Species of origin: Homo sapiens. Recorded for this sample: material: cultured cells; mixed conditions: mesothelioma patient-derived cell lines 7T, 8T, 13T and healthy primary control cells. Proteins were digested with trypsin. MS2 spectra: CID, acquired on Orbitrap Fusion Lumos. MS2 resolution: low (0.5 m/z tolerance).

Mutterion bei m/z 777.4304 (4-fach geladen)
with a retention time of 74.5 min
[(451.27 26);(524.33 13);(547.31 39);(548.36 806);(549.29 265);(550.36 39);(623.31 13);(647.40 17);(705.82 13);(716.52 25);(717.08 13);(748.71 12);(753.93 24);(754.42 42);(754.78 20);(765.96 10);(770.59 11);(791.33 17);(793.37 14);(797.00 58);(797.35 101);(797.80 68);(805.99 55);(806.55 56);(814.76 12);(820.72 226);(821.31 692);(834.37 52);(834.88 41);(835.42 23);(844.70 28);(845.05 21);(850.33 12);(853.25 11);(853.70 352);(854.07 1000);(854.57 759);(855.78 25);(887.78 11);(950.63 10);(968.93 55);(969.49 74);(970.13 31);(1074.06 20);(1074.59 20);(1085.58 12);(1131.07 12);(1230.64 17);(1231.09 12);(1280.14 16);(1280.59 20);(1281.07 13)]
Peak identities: 451.27: y1 +K(tmtpro); 548.36: y2 +P; 805.99: b10(2+); 834.37: b11(2+) +G; 968.93: b14(2+) +PGD; 549.29: y2 M+1
Candidates:
- (tmtpro)-ASEAK(tmtpro)EGEEAGPGDPLLEAVPK(tmtpro) - good
Mods: a TMTpro tag on the N-terminus, a TMTpro tag on K5 and a TMTpro tag on K22 | Formula: C118[13C]21H227N27[15N]6O45 | Calculated monoisotopic mass: 3105.7015 Da | Bond coverage: 5 of 21 | Protein: Hsp90 co-chaperone Cdc37 (CDC37, Q16543) | Measured neutral mass: 3105.692 Da